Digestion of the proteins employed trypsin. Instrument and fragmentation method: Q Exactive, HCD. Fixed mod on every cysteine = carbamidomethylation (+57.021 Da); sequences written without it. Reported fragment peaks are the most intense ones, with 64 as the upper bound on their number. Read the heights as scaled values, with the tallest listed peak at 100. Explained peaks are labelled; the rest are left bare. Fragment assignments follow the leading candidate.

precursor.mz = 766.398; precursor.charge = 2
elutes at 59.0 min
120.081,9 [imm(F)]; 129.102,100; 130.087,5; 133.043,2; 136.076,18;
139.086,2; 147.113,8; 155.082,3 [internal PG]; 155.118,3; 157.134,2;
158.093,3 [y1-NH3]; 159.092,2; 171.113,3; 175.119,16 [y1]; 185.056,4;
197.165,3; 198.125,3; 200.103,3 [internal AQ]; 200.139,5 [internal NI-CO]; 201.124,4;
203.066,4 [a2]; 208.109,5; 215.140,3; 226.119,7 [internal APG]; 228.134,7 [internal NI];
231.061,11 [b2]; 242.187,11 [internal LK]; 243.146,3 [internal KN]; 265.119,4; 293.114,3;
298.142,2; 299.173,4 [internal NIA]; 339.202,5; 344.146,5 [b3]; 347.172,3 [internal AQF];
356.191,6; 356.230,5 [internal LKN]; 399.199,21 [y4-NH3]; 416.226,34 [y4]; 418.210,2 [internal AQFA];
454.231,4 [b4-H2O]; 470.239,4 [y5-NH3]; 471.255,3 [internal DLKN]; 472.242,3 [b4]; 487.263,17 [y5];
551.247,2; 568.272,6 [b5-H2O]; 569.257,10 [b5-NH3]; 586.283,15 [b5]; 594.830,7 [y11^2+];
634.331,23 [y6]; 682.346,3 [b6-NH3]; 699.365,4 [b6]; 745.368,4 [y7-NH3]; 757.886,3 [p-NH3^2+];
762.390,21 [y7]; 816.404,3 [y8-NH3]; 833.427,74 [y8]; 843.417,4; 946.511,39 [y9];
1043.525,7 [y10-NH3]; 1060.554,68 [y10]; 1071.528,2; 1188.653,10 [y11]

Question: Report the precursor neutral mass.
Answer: (m/z − 1.00728) × 2 = 1530.781 Da.

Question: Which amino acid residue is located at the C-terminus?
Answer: Arginine, symbol R.

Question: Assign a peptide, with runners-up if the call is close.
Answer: DDLKNIAQFAPGSR
Confidence: 99%
Not ruled out: none

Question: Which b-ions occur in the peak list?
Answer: b2, b3, b4, b5 and b6.